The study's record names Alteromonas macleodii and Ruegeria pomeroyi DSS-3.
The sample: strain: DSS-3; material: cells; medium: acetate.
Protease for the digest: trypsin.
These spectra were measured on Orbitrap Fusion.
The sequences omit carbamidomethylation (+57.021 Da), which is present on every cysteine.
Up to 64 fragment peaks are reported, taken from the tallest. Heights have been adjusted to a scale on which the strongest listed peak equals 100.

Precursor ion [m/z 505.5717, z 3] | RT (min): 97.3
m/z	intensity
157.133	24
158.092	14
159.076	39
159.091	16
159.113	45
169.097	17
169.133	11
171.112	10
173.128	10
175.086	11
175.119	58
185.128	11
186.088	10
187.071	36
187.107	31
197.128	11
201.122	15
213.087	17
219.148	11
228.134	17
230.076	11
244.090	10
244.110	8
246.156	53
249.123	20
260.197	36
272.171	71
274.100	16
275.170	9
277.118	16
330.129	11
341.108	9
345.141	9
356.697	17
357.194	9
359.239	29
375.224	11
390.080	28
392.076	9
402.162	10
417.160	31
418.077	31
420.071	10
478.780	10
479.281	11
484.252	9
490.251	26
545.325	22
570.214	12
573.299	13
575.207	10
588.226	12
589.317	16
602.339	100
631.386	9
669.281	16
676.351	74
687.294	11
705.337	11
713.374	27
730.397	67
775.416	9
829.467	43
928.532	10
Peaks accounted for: 260.197 [y2 +IK]; 375.224 [y3 +D]; 490.251 [y4 +D]; 589.317 [y5 +V]; 676.351 [y6 +S]; 775.416 [y7 +V]; 277.118 [b2 +FE]; 249.123 [a2]
Top hit: FEDGGFSVSVDDIK
Assignment confidence: 0.90
Elemental formula: C67H99N15O25
Precursor error: -0.3 ppm
Share of listed intensity explained: 15%
Bond coverage: 7 of 13
Protein: Aconitate hydratase (acnA, Q5LR20)
Protein positions: 56-69
Taxon: Ruegeria pomeroyi
Measured neutral mass: 1513.693 Da
Looks chimeric with: GEGASDAVVQGWLAR/3 at m/z 505.92, with 175.119 [y1]; 187.071 [b2]; 244.090 [b3]; 246.156 [y2]; 359.239 [y3]; 402.162 [b5]; 588.226 [b7]; 602.339 [y5]; 687.294 [b8]; 730.397 [y6]; 829.467 [y7]; 928.532 [y8]